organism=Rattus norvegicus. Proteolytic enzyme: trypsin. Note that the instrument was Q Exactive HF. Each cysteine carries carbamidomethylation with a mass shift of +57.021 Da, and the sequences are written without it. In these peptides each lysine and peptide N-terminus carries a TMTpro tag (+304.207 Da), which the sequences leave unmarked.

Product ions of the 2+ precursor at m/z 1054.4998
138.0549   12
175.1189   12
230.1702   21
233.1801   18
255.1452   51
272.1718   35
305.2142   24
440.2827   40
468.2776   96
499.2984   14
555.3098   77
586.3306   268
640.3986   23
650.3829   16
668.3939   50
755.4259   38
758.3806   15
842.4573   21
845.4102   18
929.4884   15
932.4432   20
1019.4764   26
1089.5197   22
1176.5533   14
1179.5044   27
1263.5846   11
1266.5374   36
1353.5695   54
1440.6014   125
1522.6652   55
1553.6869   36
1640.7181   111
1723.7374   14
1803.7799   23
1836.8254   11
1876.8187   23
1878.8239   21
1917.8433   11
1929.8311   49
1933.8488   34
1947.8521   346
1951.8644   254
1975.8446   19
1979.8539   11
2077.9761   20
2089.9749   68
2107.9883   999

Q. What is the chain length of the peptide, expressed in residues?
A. Residue count: 18.

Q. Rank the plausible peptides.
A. YSISSSCSSSGDSGGLPR
Probability correct: 99%

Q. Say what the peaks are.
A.
| m/z | ion |
|---|---|
| 175.1189 | y1 |
| 255.1452 | y2-NH3 |
| 272.1718 | y2 |
| 305.2142 | tag ion |
| 440.2827 | a1 |
| 468.2776 | b1 |
| 499.2984 | y5 |
| 555.3098 | b2 |
| 586.3306 | y6 |
| 640.3986 | a3 |
| 650.3829 | b3-H2O |
| 668.3939 | b3 |
| 755.4259 | b4 |
| 758.3806 | y8 |
| 842.4573 | b5 |
| 845.4102 | y9 |
| 929.4884 | b6 |
| 932.4432 | y10 |
| 1019.4764 | y11 |
| 1089.5197 | b7 |
| 1176.5533 | b8 |
| 1179.5044 | y12 |
| 1263.5846 | b9 |
| 1266.5374 | y13 |
| 1353.5695 | y14 |
| 1440.6014 | y15 |
| 1522.6652 | b12 |
| 1553.6869 | y16 |
| 1640.7181 | y17 |
| 1723.7374 | b15 |
| 1836.8254 | b16 |
| 2107.9883 | precursor |

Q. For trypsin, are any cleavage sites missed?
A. No missed cleavages.

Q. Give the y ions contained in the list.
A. y1, y2, y5, y6, y8, y9, y10, y11, y12, y13, y14, y15, y16 and y17.

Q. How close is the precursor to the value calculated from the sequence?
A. The m/z should be 1054.4979 in theory, so the error is +1.8 ppm.